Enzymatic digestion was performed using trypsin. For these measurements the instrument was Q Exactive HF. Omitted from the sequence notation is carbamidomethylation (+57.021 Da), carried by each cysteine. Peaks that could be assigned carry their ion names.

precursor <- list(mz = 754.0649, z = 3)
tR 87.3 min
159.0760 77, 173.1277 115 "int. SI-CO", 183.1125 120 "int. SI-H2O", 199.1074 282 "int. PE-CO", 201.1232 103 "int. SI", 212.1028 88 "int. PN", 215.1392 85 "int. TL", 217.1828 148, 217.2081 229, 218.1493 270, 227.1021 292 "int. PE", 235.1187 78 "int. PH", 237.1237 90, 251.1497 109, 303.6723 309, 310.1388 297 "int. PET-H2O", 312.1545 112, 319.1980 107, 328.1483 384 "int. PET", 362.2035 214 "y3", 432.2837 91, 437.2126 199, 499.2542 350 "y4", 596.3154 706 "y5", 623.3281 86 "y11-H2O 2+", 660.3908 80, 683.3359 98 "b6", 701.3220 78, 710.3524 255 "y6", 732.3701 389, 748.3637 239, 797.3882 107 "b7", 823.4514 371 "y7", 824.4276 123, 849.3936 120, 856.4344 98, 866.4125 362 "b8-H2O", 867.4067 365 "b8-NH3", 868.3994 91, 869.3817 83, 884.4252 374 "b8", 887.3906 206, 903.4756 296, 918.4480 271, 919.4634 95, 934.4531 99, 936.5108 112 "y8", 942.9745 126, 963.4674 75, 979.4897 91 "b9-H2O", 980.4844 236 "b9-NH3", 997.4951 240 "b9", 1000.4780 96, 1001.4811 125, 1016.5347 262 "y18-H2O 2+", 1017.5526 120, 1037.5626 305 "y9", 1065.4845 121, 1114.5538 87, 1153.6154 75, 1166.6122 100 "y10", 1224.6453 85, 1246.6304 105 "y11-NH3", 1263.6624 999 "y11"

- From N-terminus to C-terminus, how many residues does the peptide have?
  20 amino acid residues.

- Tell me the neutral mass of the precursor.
  2259.173 Da, i.e. (m/z − 1.00728) × 3.

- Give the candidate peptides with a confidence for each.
  LPNWTANSIPETLLNPHNTK (0.99)

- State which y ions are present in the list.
  y3, y4, y5, y6, y7, y8, y9, y10 and y11.

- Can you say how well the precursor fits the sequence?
  Computed m/z 754.0622, giving +3.6 ppm error.

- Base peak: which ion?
  m/z 1263.6624 represents y11, namely the last 11 residues (PETLLNPHNTK), charge 1+.

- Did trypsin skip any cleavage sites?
  Count: 0.